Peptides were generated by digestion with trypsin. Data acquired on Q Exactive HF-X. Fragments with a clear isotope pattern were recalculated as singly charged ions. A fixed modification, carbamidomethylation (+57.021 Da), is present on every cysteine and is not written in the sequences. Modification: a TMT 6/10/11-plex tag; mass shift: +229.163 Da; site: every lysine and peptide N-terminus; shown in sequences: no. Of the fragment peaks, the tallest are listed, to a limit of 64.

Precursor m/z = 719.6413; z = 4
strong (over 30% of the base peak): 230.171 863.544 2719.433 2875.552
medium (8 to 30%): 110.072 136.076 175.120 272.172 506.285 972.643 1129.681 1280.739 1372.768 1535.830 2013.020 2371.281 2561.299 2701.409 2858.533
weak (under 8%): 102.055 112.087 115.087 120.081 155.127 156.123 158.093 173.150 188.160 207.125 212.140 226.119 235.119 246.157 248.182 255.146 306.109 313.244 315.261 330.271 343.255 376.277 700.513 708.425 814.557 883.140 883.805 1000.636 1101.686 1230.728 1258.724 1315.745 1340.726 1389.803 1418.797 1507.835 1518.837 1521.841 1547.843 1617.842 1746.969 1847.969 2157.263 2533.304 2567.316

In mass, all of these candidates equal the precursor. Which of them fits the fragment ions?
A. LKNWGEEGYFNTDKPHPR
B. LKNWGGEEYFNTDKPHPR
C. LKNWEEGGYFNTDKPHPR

C
Ion types: b and y; matched: 15 for A, 14 for B and 17 for C.

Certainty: 0.99
Fragment annotation: 175.120 (y1), 272.172 (y2), 506.285 (y4), 863.544 (y5), 1340.726 (y9), 1617.842 (y12), 2533.304 (y17), 343.255 (b1), 700.513 (b2), 814.557 (b3), 1000.636 (b4), 1129.681 (b5), 1258.724 (b6), 1315.745 (b7), 1372.768 (b8), 1535.830 (b9), 2013.020 (b13), 158.093 (y1-NH3), 255.146 (y2-NH3), 315.261 (a1), 972.643 (a4), 1101.686 (a5), 1230.728 (a6), 1507.835 (a9), 2875.552 (parent), 102.055 (immonium E), 110.072 (immonium H), 112.087 (immonium R-NH3), 120.081 (immonium F), 136.076 (immonium Y), 230.171 (cleaved tag)